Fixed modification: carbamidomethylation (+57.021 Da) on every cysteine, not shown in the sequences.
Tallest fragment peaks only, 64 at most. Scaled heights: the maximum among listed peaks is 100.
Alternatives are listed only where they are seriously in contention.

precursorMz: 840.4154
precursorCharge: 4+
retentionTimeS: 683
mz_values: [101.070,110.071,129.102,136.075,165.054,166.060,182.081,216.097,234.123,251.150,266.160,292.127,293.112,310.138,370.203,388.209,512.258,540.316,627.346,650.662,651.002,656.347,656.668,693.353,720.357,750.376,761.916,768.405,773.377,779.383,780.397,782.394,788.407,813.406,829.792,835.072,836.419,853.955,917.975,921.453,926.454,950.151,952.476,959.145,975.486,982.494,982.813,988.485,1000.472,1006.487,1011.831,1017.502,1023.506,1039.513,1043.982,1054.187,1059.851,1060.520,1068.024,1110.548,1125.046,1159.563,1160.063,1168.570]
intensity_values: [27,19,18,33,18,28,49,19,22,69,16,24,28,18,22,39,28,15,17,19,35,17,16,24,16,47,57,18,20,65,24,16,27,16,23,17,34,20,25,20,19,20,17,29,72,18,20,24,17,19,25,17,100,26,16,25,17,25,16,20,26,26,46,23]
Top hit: IHHKGGKAHRGTQNPSQDQGNSPSGKGISSQY [very high]
Modifications: none
Precursor error: +0.4 ppm
Share of listed intensity explained: 68%
Cleavages seen: 16 of 31
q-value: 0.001
From protein: Semenogelin-1 (SEMG1, P04279)
Specificity: one end was not made by the enzyme
Annotation:
y1+: 182.081
y2+: 310.138
y7+: 782.394
y9+: 926.454
y10+: 1023.506
y10++: 512.258
y11+: 1110.548
b2+: 251.150
b3+: 388.209
b14++: 761.916
b16++: 853.955
b17++: 917.975
b18++: 975.486
b18+++: 650.662
b19++: 1039.513
b19+++: 693.353
b20++: 1068.024
b21++: 1125.046
b21+++: 750.376
b22++: 1168.570
b22+++: 779.383
b27+++: 921.453
b28+++: 959.145
b31+++: 1059.851
y2-H2O+: 292.127
y2-NH3+: 293.112
y10-NH3+: 1006.487
b3-H2O+: 370.203
b22-H2O++: 1159.563
b22-NH3++: 1160.063
internal-SQ: 216.097
internal-HK: 266.160
internal-PSGKGI: 540.316
imm. Q: 101.070
imm. H: 110.071
imm. Y: 136.075
b18+++ isotope: 651.002

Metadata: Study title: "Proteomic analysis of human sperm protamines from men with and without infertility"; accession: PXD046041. Source organism: Homo sapiens. The sample: material: sperm; extract: acid-extracted protamines, gel bands of protamine 1 and 2. The peptides come from proteins digested with chymotrypsin. For these measurements the instrument was Orbitrap Fusion Lumos.